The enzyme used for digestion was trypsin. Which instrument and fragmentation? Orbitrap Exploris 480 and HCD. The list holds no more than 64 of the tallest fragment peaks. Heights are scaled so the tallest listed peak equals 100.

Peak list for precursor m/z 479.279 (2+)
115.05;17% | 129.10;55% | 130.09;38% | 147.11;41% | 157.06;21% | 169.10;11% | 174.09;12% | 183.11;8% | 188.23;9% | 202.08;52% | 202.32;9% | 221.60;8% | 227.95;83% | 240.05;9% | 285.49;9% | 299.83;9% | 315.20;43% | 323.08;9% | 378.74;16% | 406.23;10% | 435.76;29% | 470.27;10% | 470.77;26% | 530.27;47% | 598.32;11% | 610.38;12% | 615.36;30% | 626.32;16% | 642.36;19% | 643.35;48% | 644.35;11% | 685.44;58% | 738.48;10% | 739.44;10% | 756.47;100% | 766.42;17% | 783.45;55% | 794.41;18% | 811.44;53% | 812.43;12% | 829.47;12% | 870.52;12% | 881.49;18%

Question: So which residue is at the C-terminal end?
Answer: Lysine, i.e. K.

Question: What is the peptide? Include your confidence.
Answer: SNATRIPAK
Conf.: very strong, 99%

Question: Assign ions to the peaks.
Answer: {"y1-H2O": 129.10, "y1-NH3": 130.09, "y1": 147.11, "internal PA": 169.10, "a2": 174.09, "b2": 202.08, "y3": 315.20, "y7^2": 378.74, "b8^2": 406.23, "y8^2": 435.76, "precursor-H2O^2": 470.27, "precursor-NH3^2": 470.77, "b5": 530.27, "a6": 615.36, "b6-NH3": 626.32, "b6": 643.35, "y6": 685.44, "y7-NH3": 739.44, "y7": 756.47, "a8": 783.45, "b8-NH3": 794.41, "b8": 811.44, "y8": 870.52}

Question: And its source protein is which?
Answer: Microtubule-associated protein tau (Mapt, P10637, Mus musculus), residues 458 to 466.

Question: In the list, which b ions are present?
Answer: b2, b5, b6 and b8.

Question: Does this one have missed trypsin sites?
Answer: 1 left uncut: after R5.

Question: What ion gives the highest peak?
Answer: m/z 756.47 is labelled y7, which refers to the last 7 residues (ATRIPAK), charge 1+.